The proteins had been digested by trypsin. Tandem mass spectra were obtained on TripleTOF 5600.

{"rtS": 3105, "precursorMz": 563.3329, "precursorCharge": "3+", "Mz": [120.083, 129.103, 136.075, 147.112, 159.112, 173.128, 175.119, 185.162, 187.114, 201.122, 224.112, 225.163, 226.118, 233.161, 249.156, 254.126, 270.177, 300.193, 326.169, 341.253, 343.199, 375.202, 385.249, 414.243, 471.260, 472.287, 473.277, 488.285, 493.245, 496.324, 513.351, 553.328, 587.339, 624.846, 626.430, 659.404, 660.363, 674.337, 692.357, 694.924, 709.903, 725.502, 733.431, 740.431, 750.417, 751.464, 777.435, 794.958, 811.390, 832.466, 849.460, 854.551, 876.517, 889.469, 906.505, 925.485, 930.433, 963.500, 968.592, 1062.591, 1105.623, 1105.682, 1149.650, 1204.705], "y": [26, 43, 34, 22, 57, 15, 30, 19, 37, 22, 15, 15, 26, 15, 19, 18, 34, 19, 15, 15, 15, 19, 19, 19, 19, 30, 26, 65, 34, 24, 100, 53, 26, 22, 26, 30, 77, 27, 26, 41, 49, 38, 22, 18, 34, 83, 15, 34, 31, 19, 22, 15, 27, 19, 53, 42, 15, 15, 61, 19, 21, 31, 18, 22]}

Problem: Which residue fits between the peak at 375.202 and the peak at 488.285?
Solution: gap=113.083; residue=leucine or isoleucine (L/I); residue mass=113.084

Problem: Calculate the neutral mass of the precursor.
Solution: 1686.977 Da, calculated as (m/z − 1.00728) × 3.

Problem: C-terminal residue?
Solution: Lysine (K).

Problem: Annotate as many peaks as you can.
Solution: a2 129.103, immonium Y 136.075, y1 147.112, b3 270.177, int. VDK 343.199, y3 375.202, y4-NH3 471.260, y4 488.285, y11++ 624.846, y12++ 660.363, y13++ 709.903, y6 750.417, y15++ 794.958, y7-NH3 832.466, y8-NH3 889.469, y8 906.505

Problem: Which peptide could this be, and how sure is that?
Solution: {"VGLVAVDKGVYVLNNK": "99%"}